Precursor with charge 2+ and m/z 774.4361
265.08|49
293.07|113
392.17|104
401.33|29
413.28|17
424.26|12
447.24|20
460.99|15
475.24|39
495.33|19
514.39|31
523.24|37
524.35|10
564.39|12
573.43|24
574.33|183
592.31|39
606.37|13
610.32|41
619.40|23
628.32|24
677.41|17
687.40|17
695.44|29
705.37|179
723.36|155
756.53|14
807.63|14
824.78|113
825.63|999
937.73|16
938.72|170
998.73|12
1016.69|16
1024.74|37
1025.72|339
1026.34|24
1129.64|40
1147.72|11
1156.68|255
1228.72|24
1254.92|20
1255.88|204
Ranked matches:
1) YEVMSIPTLIVFK[+8.0142], probability 99%
Modified residues: a heavy SILAC label on K13
Formula: C68[13C]6H118N12[15N]2O19S
Calculated mass: 1546.8560 Da
Error: +1.0 ppm
Explained intensity: 82%
Bond coverage: 7 of 12
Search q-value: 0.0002
Order taken from the database: Y1-E2, P7-L9, V11-K13
Fragment annotation:
- y3, 401.33
- y4, 514.39
- y7, 825.63
- y8, 938.72
- y9, 1025.72
- y10, 1156.68
- y11, 1255.88
- y11^2, 628.32
- b2, 293.07
- b3, 392.17
- b4, 523.24
- b5, 610.32
- b6, 723.36
- b10, 1147.72
- y11-H2O^2, 619.40
- b5-H2O, 592.31
- b6-H2O, 705.37
- b10-H2O, 1129.64
- b11-H2O, 1228.72
- a2, 265.08
- a6, 695.44
- b4 iso1, 524.35

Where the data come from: The origin of the sample is Staphylococcus aureus subsp. aureus str. Newman. The protease used was trypsin. Fragmentation type: CID. Fragments were measured at unit resolution, so match them within 0.5 m/z.